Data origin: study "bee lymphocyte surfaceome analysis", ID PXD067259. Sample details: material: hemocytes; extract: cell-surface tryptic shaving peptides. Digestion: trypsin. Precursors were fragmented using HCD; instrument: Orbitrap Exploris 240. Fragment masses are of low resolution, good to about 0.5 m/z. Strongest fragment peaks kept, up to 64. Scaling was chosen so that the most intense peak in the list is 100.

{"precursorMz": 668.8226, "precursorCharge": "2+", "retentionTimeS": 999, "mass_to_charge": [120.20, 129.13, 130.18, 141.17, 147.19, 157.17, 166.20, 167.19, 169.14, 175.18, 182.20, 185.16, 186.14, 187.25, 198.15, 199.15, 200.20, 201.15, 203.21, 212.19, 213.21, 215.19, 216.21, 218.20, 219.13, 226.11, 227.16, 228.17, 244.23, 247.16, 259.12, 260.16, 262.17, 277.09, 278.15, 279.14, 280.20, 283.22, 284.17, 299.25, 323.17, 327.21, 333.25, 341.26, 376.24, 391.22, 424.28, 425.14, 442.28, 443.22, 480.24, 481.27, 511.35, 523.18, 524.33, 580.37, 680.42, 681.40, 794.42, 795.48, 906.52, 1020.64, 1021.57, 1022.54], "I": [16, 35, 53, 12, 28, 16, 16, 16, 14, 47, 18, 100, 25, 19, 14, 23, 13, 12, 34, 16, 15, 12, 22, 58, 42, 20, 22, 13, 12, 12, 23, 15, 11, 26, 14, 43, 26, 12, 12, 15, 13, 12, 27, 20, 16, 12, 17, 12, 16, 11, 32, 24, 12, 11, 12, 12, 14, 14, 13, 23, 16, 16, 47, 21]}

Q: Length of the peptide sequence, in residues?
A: Its length is 12 residues.

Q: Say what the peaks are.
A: 147.19 is y1, 218.20 is y2, 333.25 is y3, 480.24 is y4, 680.42 is y6, 794.42 is y7, 1020.64 is y9, 203.21 is b2, 129.13 is y1-H2O, 130.18 is y1-NH3, 906.52 is y8-NH3, 185.16 is b2-H2O, 299.25 is b3-H2O, 175.18 is a2, 120.20 is immonium F

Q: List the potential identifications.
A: TTNPENTVFDAK [99%]